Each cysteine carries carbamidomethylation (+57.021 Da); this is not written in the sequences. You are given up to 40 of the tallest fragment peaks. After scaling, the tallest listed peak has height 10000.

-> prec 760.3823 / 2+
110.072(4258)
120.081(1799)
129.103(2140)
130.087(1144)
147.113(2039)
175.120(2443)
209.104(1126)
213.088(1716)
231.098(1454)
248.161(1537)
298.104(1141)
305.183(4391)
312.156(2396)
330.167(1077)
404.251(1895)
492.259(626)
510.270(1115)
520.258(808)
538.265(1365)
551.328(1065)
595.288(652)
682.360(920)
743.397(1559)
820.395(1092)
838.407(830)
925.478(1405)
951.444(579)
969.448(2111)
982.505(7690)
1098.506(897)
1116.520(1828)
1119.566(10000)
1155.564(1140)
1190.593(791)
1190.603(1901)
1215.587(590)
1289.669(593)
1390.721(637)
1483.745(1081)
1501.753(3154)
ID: ETVAHGGSVMFVGTK, probability 0.99
Elemental formula: C66H106N18O21S
Mass error: -0.0 ppm
Bond coverage: 12 of 14
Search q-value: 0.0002
Protein: Small ribosomal subunit protein uS2 (rpsB, A0ABY3Z2H7)
Species: Streptomyces rimosus
Precursor neutral mass: 1518.750 Da
Stretches of unproven order: G7-V9
Fragment ions:
110.072(4258) Imm-H
120.081(1799) Imm-F
129.103(2140) y1-H2O
130.087(1144) y1-NH3
147.113(2039) y1
175.120(2443) unassigned
209.104(1126) internal AH
213.088(1716) b2-H2O
231.098(1454) b2
248.161(1537) y2
298.104(1141) unassigned
305.183(4391) y3
312.156(2396) b3-H2O
330.167(1077) b3
404.251(1895) y4
492.259(626) unassigned
510.270(1115) a5
520.258(808) b5-H2O
538.265(1365) b5
551.328(1065) unassigned
595.288(652) b6
682.360(920) y6
743.397(1559) unassigned
820.395(1092) b9-H2O
838.407(830) b9
925.478(1405) y9
951.444(579) b10-H2O
969.448(2111) b10
982.505(7690) y10
1098.506(897) b11-H2O
1116.520(1828) b11
1119.566(10000) y11
1155.564(1140) unassigned
1190.593(791) unassigned
1190.603(1901) y12
1215.587(590) b12
1289.669(593) y13
1390.721(637) y14
1483.745(1081) unassigned
1501.753(3154) unassigned

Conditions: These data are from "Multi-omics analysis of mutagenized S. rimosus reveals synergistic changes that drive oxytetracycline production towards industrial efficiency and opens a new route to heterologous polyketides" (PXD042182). The sample originates from Streptomyces rimosus subsp. rimosus. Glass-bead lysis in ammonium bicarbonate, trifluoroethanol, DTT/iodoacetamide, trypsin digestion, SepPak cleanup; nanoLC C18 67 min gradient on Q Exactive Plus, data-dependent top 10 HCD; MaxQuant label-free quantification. Recorded for this sample: material: cells. Digested with trypsin. Charge deconvolution was applied to those fragments whose charge was readable.